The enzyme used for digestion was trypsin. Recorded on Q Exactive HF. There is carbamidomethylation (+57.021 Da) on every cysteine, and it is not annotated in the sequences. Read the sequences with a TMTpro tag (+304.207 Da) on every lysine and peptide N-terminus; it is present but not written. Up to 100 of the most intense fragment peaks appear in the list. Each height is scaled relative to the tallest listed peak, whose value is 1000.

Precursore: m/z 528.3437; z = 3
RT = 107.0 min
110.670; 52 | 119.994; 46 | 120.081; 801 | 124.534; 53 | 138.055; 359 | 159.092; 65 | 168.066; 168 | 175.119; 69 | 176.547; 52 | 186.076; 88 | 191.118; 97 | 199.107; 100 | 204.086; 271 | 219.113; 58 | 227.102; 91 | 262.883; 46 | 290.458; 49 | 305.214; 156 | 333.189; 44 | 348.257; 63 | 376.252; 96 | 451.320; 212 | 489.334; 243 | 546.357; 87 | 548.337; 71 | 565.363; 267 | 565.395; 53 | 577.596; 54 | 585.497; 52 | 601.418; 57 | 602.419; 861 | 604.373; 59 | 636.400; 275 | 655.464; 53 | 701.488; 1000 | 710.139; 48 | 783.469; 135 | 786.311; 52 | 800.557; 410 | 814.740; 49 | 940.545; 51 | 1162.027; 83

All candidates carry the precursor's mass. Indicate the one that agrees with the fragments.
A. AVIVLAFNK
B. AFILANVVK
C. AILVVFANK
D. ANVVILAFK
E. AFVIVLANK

The answer is C, AILVVFANK. Number of matched b and y ions: 5 for A, 3 for B, 9 for C, 2 for D and 4 for E.

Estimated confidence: 0.99
Marked peaks: 451.320: y1+, 565.363: y2+, 636.400: y3+, 783.469: y4+, 376.252: b1+, 489.334: b2+, 602.419: b3+, 701.488: b4+, 800.557: b5+, 548.337: y2-NH3+, 348.257: a1+, 191.118: int(FA-CO), 219.113: int(FA), 120.081: imm F, 305.214: whole tag